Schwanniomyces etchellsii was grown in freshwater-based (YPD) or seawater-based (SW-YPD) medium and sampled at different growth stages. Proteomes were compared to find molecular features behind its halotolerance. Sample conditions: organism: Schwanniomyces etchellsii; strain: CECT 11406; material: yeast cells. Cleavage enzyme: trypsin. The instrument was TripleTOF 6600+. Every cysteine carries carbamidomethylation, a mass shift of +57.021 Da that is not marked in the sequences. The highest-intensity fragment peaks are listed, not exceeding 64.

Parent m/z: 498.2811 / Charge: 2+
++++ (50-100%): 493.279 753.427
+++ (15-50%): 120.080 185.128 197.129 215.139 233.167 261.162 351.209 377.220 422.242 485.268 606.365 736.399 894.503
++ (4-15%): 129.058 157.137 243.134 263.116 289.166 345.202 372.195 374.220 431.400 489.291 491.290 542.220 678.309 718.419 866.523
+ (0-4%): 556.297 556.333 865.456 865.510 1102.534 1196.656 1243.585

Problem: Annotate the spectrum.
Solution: y3 = 351.209, y4 = 422.242, y5 = 493.279, y6 = 606.365, y7 = 753.427, y7++ = 377.220, y8 = 866.523, b2 = 243.134, y7-NH3 = 736.399, b3-H2O = 372.195, b4-H2O = 485.268, a2 = 215.139, int. IA = 185.128, int. LF-CO = 233.167, int. LF = 261.162, imm(F) = 120.080

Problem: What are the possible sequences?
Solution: ELFIAAGFK (prob. 0.99)

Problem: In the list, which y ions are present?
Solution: y3, y4, y5, y6, y7 and y8.

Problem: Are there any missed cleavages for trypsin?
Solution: It has none.